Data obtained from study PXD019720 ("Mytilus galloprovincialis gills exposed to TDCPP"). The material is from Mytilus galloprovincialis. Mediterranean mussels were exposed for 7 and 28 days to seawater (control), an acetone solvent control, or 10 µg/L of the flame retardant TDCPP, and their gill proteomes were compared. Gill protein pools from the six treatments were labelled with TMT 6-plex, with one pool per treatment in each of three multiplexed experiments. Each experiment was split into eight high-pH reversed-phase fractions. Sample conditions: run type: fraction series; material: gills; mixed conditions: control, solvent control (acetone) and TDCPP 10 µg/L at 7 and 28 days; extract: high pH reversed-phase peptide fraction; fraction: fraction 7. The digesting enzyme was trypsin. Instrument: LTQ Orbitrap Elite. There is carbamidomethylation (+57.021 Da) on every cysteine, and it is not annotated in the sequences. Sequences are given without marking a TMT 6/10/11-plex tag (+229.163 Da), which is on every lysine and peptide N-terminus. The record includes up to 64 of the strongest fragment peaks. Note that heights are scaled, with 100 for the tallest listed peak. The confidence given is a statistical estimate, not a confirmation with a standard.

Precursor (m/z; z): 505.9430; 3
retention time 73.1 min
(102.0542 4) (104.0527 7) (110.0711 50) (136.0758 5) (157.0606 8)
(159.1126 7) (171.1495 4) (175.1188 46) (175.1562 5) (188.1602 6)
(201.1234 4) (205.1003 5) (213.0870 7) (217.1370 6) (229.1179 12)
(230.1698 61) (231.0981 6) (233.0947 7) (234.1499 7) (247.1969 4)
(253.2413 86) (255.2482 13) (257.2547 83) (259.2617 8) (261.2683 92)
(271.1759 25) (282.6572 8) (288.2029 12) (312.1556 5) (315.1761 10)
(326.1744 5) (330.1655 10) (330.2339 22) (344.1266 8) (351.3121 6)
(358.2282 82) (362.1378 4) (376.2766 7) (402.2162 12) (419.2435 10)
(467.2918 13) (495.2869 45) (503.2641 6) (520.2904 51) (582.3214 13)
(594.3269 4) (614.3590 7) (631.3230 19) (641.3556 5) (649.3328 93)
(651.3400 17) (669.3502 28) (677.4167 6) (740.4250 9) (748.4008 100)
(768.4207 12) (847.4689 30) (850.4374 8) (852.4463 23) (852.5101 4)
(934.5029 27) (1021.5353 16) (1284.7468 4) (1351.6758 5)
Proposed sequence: QHSSVVETMLR (very strong)
Mods: only the fixed ones | Chemical formula: C61[13C]4H111N18[15N]O20S | Theoretical neutral mass: 1514.8078 Da | Intensity explained: 68% | Bond coverage: 10 of 10 | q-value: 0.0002 | Measured neutral mass: 1514.807 Da | Residues the ladder does not order: none
Identified fragments: 102.0542 imm E; 104.0527 imm M; 110.0711 imm H; 175.1188 y1; 201.1234 int. VE-CO; 205.1003 int. TM-CO; 213.0870 int. ET-H2O; 229.1179 int. VE; 230.1698 tag ion; 231.0981 int. ET; 233.0947 int. TM; 271.1759 y2-NH3; 282.6572 b3-H2O++; 288.2029 y2; 312.1556 int. VET-H2O; 326.1744 b4-H2O++; 330.1655 int. VET; 330.2339 a1; 344.1266 int. ETM-H2O; 358.2282 b1; 362.1378 int. ETM; 402.2162 y3-NH3; 419.2435 y3; 467.2918 a2; 495.2869 b2; 503.2641 y4-NH3; 520.2904 y4; 582.3214 b3; 631.3230 y5-H2O; 641.3556 a4; 649.3328 y5; 651.3400 b4-H2O; 669.3502 b4; 740.4250 a5; 748.4008 y6; 768.4207 b5; 847.4689 y7; 934.5029 y8; 1021.5353 y9